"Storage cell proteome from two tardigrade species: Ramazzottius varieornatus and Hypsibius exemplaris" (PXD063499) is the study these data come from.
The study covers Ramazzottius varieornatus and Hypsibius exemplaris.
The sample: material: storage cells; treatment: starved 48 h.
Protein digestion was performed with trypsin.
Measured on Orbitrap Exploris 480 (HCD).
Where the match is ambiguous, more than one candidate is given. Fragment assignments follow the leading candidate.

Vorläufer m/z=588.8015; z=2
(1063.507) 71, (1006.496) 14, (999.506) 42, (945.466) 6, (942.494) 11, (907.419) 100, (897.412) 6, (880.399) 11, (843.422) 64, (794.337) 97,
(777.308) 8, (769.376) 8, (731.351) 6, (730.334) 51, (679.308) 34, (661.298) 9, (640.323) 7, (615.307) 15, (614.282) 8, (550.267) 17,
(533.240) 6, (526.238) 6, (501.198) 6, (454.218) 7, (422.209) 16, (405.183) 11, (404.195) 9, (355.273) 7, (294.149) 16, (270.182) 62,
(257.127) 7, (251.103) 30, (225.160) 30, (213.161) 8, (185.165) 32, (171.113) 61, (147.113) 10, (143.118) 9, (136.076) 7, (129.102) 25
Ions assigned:
147.11	y1 +K
294.15	y2 +M[+15.9949]
422.21	y3 +Q
550.27	y4 +Q
679.31	y5 +E
794.34	y6 +D
907.42	y7 +L
454.22	y7++
1006.50	y8 +V
1063.51	y9 +G
171.11	b2 +IG
270.18	b3 +V
129.10	y1-H2O
404.20	y3-H2O
405.18	y3-NH3
533.24	y4-NH3
615.31	y5-CH4SO
661.30	y5-H2O
730.33	y6-CH4SO
777.31	y6-NH3
843.42	y7-CH4SO
942.49	y8-CH4SO
999.51	y9-CH4SO
143.12	a2
185.17	internal-VL-CO
213.16	internal-VL
257.13	internal-QQ
501.20	internal-DEQQ
Candidate: IGVLDEQQM[+15.9949]K (prob. 0.99)
Mods: oxidation on M9; Mass error: +2.4 ppm; Bonds covered: 9 of 9; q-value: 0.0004; Taxon: Hypsibius exemplaris; Measured neutral mass: 1175.588 Da; Stretches of unproven order: none